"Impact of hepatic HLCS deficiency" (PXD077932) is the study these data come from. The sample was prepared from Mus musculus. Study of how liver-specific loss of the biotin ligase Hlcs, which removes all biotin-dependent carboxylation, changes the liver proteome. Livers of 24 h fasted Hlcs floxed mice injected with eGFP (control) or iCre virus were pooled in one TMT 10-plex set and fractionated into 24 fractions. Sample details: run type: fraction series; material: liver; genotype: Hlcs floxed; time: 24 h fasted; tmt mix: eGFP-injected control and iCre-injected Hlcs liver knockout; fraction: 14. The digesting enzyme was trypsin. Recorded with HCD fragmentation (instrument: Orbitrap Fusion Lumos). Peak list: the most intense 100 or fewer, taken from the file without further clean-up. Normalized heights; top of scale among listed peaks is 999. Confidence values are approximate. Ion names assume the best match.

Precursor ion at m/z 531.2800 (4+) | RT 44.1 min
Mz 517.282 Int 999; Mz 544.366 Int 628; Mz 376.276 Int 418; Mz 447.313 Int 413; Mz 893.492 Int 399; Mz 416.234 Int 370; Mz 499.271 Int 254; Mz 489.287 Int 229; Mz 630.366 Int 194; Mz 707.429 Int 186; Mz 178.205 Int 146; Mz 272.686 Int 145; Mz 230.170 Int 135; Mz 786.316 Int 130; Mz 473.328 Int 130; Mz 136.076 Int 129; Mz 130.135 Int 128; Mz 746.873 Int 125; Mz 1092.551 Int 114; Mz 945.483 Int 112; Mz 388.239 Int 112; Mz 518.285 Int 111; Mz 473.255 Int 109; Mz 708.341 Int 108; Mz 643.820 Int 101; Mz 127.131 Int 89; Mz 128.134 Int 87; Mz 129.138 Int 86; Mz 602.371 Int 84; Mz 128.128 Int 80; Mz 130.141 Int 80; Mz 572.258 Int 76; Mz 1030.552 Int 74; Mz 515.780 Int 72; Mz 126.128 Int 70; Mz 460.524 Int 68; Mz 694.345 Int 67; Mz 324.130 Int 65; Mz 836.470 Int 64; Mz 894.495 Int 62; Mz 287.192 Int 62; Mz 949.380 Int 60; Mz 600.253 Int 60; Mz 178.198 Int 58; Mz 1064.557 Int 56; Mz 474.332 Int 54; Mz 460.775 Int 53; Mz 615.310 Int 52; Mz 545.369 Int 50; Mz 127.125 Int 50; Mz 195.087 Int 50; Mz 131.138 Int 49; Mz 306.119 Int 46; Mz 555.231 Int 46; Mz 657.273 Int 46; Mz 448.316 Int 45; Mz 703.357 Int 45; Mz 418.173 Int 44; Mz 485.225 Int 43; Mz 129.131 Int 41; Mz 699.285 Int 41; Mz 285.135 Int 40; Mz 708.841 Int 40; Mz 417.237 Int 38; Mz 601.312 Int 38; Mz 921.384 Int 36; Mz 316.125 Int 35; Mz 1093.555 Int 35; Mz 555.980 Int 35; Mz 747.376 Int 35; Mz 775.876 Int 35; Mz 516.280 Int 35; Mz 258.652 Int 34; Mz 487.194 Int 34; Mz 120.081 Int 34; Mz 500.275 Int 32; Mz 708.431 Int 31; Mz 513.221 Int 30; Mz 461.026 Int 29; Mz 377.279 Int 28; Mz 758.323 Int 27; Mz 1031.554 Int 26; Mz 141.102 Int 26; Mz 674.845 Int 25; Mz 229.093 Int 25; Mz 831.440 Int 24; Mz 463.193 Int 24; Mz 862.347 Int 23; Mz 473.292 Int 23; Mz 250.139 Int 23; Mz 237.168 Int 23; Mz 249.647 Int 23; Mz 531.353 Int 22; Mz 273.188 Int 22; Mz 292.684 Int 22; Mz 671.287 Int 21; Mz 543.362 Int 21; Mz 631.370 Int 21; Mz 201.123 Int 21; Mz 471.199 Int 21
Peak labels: 376.276 y1, 447.313 y2, 544.366 y3, 272.686 y3++, 707.429 y4, 836.470 y5, 893.492 y6, 1030.552 y7, 515.780 y7++, 674.845 y10++, 703.357 y11++, 746.873 y12++, 287.192 b1, 416.234 b2, 517.282 b3, 630.366 b4, 831.440 b7, 945.483 b8, 1092.551 b9, 615.310 b10++, 643.820 b11++, 708.341 b12++, 694.345 y11-H2O++, 499.271 b3-H2O, 388.239 a2, 489.287 a3, 602.371 a4, 1064.557 a9, 195.087 int. HG, 201.123 int. IS, 229.093 int. GGN, 285.135 int. FH, 306.119 int. HGE-H2O, 316.125 int. SGGN, 324.130 int. HGE, 471.199 int. FHGE, 487.194 int. HGEY, 120.081 imm. F, 136.076 imm. Y, 230.170 cleaved tag, 126.128 tag reporter, 127.125 tag reporter, 127.131 tag reporter, 128.128 tag reporter, 128.134 tag reporter, 129.131 tag reporter, 129.138 tag reporter, 130.135 tag reporter, 130.141 tag reporter, 131.138 tag reporter, 273.188 y3++ M+1, 377.279 y1 M+1, 417.237 b2 M+1, 448.316 y2 M+1, 500.275 b3-H2O M+1, 516.280 y7++ M+1, 518.285 b3 M+1, 545.369 y3 M+1, 631.370 b4 M+1, 708.431 y4 M+1, 708.841 b12++ M+1, 747.376 y12++ M+1, 894.495 y6 M+1, 1031.554 y7 M+1, 1093.555 b9 M+1
First choice: [+229.1629]-GETISGGNFHGEYPAK[+229.1629] - firm
Modified residues: a TMT 6/10/11-plex tag on the N-terminus and a TMT 6/10/11-plex tag on K16 | Chemical formula: C89[13C]8H146N22[15N]2O29 | Theoretical neutral mass: 2121.0897 Da | Precursor mass error: +0.6 ppm | Intensity explained: 82% | Bonds covered: 15 of 15 | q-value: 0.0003 | Protein match: Histidine ammonia-lyase (Hal, P35492) | Residues: 436-451 | Protein's organism: Mus musculus